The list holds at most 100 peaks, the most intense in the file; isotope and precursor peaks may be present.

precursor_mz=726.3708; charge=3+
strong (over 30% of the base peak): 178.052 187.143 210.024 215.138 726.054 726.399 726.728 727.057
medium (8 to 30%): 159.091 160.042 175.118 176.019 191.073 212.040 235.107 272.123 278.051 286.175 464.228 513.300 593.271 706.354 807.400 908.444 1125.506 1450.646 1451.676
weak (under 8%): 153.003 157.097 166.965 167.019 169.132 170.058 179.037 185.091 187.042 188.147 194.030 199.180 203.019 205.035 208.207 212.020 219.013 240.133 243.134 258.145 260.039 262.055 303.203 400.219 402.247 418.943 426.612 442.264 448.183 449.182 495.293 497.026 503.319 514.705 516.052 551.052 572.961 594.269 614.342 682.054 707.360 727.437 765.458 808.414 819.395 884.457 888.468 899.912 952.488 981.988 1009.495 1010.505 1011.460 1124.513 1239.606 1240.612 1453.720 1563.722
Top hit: TIAAEKLPDLNCTTIESAMR (99%)
Matched intensity: 30%; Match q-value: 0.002
Annotated peaks: 175.118 y1 +R, 464.228 y4 +SAM, 593.271 y5 +E, 706.354 y6 +I, 807.400 y7 +T, 908.444 y8 +T, 1011.460 y9 +C, 1125.506 y10 +N, 1450.646 y13 +PDL, 1563.722 y14 +L, 981.988 y18++, 215.138 b2 +TI, 286.175 b3 +A, 614.342 b6 +AEK, 1453.720 b14-H2O, 187.143 a2, 272.123 internal AAE, 400.219 internal AAEK, 442.264 internal AEKL, 188.147 a2 isotope, 594.269 y5 isotope, 707.360 y6 isotope

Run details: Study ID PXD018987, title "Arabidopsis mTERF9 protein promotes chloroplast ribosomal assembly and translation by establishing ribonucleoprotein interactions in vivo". The sample was prepared from Arabidopsis thaliana. Proteins were proteolysed with trypsin. Tandem mass spectra were obtained on Q Exactive.